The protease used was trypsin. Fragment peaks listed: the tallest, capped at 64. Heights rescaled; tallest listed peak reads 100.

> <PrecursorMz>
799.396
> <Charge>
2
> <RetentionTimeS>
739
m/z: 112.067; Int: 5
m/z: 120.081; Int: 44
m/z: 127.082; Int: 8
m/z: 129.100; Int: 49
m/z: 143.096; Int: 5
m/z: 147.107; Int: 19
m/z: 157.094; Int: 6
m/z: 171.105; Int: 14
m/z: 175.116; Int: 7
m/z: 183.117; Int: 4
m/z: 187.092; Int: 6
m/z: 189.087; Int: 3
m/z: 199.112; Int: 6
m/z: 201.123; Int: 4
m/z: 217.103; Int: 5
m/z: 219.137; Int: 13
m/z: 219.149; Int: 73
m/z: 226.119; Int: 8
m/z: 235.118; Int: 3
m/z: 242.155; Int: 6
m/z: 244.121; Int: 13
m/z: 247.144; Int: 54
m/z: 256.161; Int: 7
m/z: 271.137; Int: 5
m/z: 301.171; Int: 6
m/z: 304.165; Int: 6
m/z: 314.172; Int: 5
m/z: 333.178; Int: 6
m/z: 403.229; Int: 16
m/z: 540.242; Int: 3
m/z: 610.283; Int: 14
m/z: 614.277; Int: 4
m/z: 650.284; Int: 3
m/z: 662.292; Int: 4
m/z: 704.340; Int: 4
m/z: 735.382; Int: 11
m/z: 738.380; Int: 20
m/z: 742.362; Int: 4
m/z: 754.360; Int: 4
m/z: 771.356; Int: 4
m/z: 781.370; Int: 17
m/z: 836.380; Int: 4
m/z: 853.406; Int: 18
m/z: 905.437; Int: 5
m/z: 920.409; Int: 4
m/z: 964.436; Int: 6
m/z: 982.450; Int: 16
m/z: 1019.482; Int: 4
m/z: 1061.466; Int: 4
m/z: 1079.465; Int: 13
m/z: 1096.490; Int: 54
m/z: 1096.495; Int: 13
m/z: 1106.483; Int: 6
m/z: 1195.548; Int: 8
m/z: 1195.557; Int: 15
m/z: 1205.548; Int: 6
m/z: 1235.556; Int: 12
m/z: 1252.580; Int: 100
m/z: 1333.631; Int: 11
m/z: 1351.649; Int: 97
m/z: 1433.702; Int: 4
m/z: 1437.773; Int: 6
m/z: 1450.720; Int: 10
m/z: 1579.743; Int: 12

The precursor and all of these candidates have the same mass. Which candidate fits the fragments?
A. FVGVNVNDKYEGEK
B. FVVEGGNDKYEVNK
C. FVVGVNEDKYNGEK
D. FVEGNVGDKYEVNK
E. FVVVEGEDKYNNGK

(C)

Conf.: 0.99
Interpreted peaks: 333.178 is y3 | 610.283 is y5 | 738.380 is y6 | 853.406 is y7 | 982.450 is y8 | 1096.490 is y9 | 1195.557 is y10 | 1252.580 is y11 | 1351.649 is y12 | 1450.720 is y13 | 247.144 is b2 | 836.380 is y7-17 | 964.436 is y8-18 | 1079.465 is y9-17 | 540.242 is y9-17(2+) | 1235.556 is y11-17 | 1333.631 is y12-18 | 1433.702 is y13-17 | 219.149 is a2 | 120.081 is Imm-F